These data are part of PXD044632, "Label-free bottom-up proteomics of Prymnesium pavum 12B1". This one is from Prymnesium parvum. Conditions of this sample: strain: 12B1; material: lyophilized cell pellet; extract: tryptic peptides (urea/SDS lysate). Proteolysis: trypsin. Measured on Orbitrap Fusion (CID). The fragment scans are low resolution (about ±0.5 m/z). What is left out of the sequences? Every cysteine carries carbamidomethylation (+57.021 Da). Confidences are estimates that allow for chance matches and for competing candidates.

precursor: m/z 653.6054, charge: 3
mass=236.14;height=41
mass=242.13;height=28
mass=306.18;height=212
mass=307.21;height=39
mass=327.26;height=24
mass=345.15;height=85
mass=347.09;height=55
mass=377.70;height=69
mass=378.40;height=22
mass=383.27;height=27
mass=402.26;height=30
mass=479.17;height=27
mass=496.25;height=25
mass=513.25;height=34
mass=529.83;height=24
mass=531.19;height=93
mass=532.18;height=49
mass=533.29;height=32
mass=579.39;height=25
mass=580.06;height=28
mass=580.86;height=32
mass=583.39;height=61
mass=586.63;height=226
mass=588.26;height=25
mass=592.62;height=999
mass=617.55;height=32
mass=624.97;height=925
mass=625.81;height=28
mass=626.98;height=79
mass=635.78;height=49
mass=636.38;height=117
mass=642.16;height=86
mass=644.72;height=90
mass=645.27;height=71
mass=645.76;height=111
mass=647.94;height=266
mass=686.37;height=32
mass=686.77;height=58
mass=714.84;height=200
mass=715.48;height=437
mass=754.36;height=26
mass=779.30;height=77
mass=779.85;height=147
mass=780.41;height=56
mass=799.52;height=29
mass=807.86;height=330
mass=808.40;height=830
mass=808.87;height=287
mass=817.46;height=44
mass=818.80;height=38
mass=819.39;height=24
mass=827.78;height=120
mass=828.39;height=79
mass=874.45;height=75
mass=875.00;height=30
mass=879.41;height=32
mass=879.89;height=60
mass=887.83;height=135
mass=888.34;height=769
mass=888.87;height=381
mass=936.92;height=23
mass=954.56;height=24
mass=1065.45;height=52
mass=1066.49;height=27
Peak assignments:
306.18	y2
345.15	b3
513.25	b5-H2O
531.19	b5
588.26	b6
592.62	y14^3
624.97	y15^3
635.78	y9^2
647.94	p-H2O^3
686.37	y10^2
714.84	y11^2
754.36	y5
807.86	y13^2
827.78	b14^2
888.34	y14^2
Peptide: SPCGEGTNTWDRYEMR
P(correct): 99%
PTMs: only the fixed ones
Elemental formula: C80H119N25O29S2
Intensity explained: 48%
From protein: Small ribosomal subunit protein uS10 domain-containing protein (AB1Y20_010731, A0AB34ITM2)
Observed mass: 1957.794 Da
Order not fixed by the main ion series: G4-E5, N8-D11, R12-E14, M15-R16